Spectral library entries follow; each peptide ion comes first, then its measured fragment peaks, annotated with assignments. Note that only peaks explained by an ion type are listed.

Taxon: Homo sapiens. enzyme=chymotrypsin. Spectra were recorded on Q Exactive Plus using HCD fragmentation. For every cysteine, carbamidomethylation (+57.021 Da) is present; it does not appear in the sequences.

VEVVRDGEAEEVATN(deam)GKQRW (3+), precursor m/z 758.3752
> 1599.728 14 b15
> 1213.568 90 b11
> 1084.527 36 b10
> 1060.546 20 y9
> 961.482 100 y8
> 955.486 18 b9
> 944.445 13 y8-NH3
> 890.443 72 y7
> 884.441 14 b8
> 789.407 47 y6
> 752.367 53 p-H2O 3+
> 742.871 10 b14 2+
> 698.385 19 b6
> 674.371 80 y5
> 657.338 10 y5-NH3
> 607.285 63 b11 2+
> 595.301 14 y10 2+
> 583.361 12 b5
> 542.769 34 b10 2+
> 530.783 31 y9 2+
> 489.256 21 y3
> 481.245 23 y8 2+
> 478.245 14 b9 2+
> 445.729 39 y7 2+
> 361.198 20 y2
> 337.692 30 y5 2+
> 328.186 12 b3
> 300.157 10 internal EVA
> 229.117 57 b2
> 201.124 39 a2
> 201.087 13 internal EA
> 159.092 9 immonium W
> 102.055 28 immonium E
Probability correct: 0.99